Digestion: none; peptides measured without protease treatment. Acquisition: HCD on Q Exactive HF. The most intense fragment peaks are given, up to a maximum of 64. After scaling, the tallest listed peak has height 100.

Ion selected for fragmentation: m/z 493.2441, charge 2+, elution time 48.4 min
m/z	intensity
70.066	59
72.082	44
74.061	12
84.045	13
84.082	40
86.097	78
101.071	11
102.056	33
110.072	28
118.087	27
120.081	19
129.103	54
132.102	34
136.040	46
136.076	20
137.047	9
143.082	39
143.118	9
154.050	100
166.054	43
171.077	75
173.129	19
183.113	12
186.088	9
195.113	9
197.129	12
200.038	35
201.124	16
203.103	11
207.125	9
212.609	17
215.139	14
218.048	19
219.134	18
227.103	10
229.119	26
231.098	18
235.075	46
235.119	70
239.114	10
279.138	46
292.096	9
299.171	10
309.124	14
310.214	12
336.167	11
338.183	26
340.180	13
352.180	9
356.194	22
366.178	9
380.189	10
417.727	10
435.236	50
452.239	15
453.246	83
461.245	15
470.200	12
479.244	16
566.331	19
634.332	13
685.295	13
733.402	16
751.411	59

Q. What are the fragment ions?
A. immonium P at 70.07, immonium V at 72.08, immonium T at 74.06, immonium Q-NH3 at 84.05, immonium L/I at 86.10, immonium Q at 101.07, immonium H at 110.07, y1 at 118.09, b2-CH4SO at 171.08, y2-H2O at 201.12, y2 at 219.13, b2 at 235.08, b3 at 292.10, int GQL at 299.17, int PHT at 336.17, y3-H2O at 338.18, y3 at 356.19, y4-H2O at 435.24, y4 at 453.25, prec-CH4SO^2 at 461.25, y5 at 566.33, y7-H2O at 733.40, y7 at 751.41

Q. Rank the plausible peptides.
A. {"SM(ox)GQLPHTV": 0.99}

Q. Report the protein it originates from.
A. Transcription factor 7 (TCF7, P36402), residues 202 to 210.